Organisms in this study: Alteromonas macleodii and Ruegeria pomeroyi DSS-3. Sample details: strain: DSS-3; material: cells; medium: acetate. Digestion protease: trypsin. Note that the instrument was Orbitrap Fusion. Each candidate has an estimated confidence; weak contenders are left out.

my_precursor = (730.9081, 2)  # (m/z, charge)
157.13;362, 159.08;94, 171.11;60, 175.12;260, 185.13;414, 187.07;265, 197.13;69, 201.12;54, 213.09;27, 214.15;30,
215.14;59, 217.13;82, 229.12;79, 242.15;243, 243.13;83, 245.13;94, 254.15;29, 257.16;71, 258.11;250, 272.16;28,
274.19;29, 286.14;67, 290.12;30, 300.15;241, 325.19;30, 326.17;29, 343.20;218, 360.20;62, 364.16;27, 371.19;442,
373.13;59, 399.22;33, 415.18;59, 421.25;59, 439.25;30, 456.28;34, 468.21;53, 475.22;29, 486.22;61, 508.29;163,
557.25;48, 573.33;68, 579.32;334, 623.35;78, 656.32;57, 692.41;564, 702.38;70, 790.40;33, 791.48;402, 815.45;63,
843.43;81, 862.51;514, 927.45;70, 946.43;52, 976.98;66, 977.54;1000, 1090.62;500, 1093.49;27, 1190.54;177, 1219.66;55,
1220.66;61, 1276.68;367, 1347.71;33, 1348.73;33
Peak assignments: y(9) (977.54); y(6) (692.41); y(8) (862.51); y(10) (1090.62); b(4) (371.19); b(2) (185.13); y(7) (791.48); y(12) (1276.68); a(2) (157.13); y(5) (579.32); int(GE) (187.07); y(1) (175.12); int(AGE) (258.11); b(3) (242.15); int(GEI) (300.15); a(4) (343.20); y(4) (508.29); int(AS) (159.08); int(EI) (243.13); int(ID) (229.12); y(2)-NH3 (257.16); int(DAV) (286.14); y(11) isotope (1220.66); int(AV) (171.11); y(3) (421.25); int(GEID) (415.18); int(EI-CO) (215.14); y(11) (1219.66); int(ID-CO) (201.12); int(IDAV) (399.22); a(3) (214.15); int(LAS-H2O) (254.15); y(2) (274.19); int(LAS) (272.16)
Sequence: LAGEIDAVLASFVR
Est. probability: 0.99
Mods: none | Chemical formula: C66H109N17O20 | Monoisotopic mass: 1459.8035 Da | Backbone bonds with an ion: 12 of 13 | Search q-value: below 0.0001 | Precursor neutral mass: 1459.802 Da | Stretches of unproven order: L1-A2